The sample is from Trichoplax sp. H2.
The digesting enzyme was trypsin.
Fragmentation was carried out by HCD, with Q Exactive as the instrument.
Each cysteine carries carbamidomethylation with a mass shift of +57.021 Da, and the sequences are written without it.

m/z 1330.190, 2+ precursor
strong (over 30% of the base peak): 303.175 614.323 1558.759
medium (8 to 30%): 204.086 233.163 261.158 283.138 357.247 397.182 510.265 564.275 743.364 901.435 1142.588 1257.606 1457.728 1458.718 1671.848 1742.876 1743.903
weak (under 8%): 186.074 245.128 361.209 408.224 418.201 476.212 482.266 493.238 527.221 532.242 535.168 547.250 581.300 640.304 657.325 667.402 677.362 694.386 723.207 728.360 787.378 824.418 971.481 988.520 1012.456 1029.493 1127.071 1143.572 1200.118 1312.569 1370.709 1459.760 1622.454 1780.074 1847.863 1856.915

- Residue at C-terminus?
  That is arginine (R).

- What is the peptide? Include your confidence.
  FIFPANNLAITSIDIQSAEPVDQR
Match probability: 0.99
Alternatives: n/a

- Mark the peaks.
  y2 303.175
y5 614.323
y14 1558.759
y11 1257.606
y15 1671.848
y16 1742.876
y8 901.435
int. PANNL 510.265
y6 743.364
int. PAN 283.138
y13 1457.728
int. PANN 397.182
b2 261.158
y10 1142.588
a2 233.163
b7-NH3 787.378
y3 418.201
b9 988.520
int. PANNLA 581.300
y9 1029.493
y12 1370.709
b9-NH3 971.481
y22²⁺ 1200.118
int. FP 245.128
y9-NH3 1012.456
b3 408.224

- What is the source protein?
  Major vault protein (TRIADDRAFT_64160, B3S4E2, Trichoplax adhaerens), residues 620 to 643.

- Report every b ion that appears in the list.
  b2, b3 and b9.

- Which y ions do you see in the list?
  y2, y3, y5, y6, y8, y9, y10, y11, y12, y13, y14, y15, y16 and y22.

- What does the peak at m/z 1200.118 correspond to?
  It is y22²⁺ at m/z 1200.118: the last 22 residues (FPANNLAITSIDIQSAEPVDQR), charge 2+.